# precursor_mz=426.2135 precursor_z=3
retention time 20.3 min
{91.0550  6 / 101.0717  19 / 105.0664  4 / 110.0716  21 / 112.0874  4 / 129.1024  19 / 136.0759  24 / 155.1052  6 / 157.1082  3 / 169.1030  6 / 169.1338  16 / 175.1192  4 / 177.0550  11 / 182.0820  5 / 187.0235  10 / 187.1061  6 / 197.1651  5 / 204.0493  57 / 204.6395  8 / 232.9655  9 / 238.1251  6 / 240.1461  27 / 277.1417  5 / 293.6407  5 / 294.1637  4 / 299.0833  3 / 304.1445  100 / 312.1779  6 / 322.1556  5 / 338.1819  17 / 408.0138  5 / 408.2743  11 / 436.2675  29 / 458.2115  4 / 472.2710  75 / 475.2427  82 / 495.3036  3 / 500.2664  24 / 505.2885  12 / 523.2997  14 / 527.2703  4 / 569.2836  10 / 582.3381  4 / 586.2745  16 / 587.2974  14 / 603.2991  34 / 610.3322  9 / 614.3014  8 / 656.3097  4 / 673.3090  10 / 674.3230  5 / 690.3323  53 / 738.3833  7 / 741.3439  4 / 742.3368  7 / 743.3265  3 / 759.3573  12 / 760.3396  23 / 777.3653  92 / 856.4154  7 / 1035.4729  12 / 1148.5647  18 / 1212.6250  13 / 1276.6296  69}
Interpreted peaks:
182.08 y_1
338.18 y_2
475.24 y_3
238.13 y_3^2
603.30 y_4
690.33 y_5
777.37 y_6
304.14 b_2
500.27 b_4
587.30 b_5
458.21 y_3-NH3
586.27 y_4-NH3
293.64 y_4-NH3^2
673.31 y_5-NH3
759.36 y_6-H2O
760.34 y_6-NH3
240.15 b_2-CH4SO
436.27 b_4-CH4SO
523.30 b_5-CH4SO
569.28 b_5-H2O
610.33 b_6-CH4SO
472.27 a_4
1276.63 parent
187.11 int VS
101.07 imm Q
110.07 imm H
112.09 imm R-NH3
136.08 imm Y
Best match: RM[+15.9949]PVSSQHRY [0.99]
PTMs: oxidation on M2
Chemical formula: C53H85N19O16S
Mass error: +3.5 ppm
Explained intensity: 72%
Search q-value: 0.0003
Taxon: Homo sapiens
Neutral mass: 1275.619 Da
Order taken from the database: R1-M2, P3-V4

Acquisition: The origin of the sample is Homo sapiens. Protease digestion: not performed. The mass spectrometer used for acquisition was orbitrap.